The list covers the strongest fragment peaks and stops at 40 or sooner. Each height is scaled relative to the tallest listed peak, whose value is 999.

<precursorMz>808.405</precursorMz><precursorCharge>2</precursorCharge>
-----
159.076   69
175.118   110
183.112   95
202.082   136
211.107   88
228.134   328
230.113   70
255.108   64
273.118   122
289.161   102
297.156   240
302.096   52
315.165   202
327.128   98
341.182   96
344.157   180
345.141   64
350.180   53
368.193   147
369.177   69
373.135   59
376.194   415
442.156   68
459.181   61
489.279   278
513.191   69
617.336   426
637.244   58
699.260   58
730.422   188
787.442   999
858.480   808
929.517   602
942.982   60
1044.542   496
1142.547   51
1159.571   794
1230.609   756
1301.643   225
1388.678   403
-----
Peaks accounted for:
ion	m/z
SA internal	159.076
y1	175.118
NS internal	202.082
b2-NH3	211.107
b2	228.134
SAA internal	230.113
NSA-H2O internal	255.108
NSA internal	273.118
y2	289.161
b3-H2O	297.156
ADD internal	302.096
b3	315.165
NSAA internal	344.157
SAAD internal	345.141
b4-H2O	368.193
b4-NH3	369.177
AADD internal	373.135
y3	376.194
y4	489.279
y5	617.336
y6	730.422
y7	787.442
y8	858.480
y9	929.517
y10	1044.542
y11-NH3	1142.547
y11	1159.571
y12	1230.609
y13	1301.643
y14	1388.678
ID: INSAADDAAGLQISNR
Probability: 99%
Not ruled out: nothing close
PTMs: none; Observed mass: 1614.795 Da; Residues the ladder does not order: I1-N2

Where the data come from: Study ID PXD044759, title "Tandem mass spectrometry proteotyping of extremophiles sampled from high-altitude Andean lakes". Recorded for this sample: organism: unclassified Chromatiaceae bacterium; strain: isolate SS13; material: cells. Protein cleavage by trypsin. Data were collected on Q Exactive HF.